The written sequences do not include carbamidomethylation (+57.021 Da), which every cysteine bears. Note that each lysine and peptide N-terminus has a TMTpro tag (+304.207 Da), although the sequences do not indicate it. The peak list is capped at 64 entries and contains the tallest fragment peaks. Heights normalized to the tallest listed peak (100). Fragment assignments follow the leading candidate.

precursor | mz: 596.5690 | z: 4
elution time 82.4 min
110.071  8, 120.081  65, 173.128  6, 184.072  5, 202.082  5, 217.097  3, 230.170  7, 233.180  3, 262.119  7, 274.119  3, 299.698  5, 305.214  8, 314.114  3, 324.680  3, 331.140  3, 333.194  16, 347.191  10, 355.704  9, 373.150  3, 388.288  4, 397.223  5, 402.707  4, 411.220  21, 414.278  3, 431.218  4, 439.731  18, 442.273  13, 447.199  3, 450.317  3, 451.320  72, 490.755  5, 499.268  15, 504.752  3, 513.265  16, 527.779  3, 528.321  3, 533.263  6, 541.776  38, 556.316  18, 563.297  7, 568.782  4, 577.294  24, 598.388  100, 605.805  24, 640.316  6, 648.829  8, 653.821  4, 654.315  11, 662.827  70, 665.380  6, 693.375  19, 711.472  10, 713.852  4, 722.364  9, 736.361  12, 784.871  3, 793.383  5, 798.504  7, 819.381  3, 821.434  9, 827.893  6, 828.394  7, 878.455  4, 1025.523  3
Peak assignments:
110.07 imm. H
120.08 imm. F
184.07 int(NS-H2O)
202.08 int(NS)
262.12 int(NF)
299.70 y2++
305.21 tag ion
347.19 b3++
402.71 b4-NH3++
411.22 b4++
414.28 a1
431.22 b5-NH3++
439.73 b5++
442.27 b1
451.32 y1
504.75 b6-NH3++
513.27 b6++
528.32 a2
533.26 b7-NH3++
541.78 b7++
556.32 b2
568.78 b8-NH3++
577.29 b8++
598.39 y2
605.81 b9++
653.82 b10-H2O++
654.32 b10-NH3++
662.83 b10++
665.38 a3
693.38 b3
711.47 y3
736.36 b11++
784.87 b12-NH3++
793.38 b12++
798.50 y4
821.43 b4
827.89 b13-H2O++
828.39 b13-H2O++ 13C
878.46 b5
1025.52 b6
Likeliest peptide: HNHQGFGAGNFNSLFK
Reliability: 0.99
PTMs: only the fixed ones
Chemical formula: C96[13C]14H161N27[15N]4O28
Calculated mass: 2382.2478 Da
Precursor mass error: -0.4 ppm
Explained intensity: 83%
Cleavages seen: 15 of 15
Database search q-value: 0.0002
Protein's organism: Mus musculus
Stretches of unproven order: none

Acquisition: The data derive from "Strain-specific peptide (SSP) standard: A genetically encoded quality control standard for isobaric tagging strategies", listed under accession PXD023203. Source organism: Mus musculus. Recorded for this sample: material: liver; mixed channels: liver from 8 mouse strains (129S1/SvImJ, A/J, C57BL/6J, CAST/EiJ, NOD/ShiLtJ, NZO/HlLtJ, PWK/PhJ, WSB/EiJ). Proteins were cut into peptides with trypsin. Run on Orbitrap Eclipse, fragmented with HCD.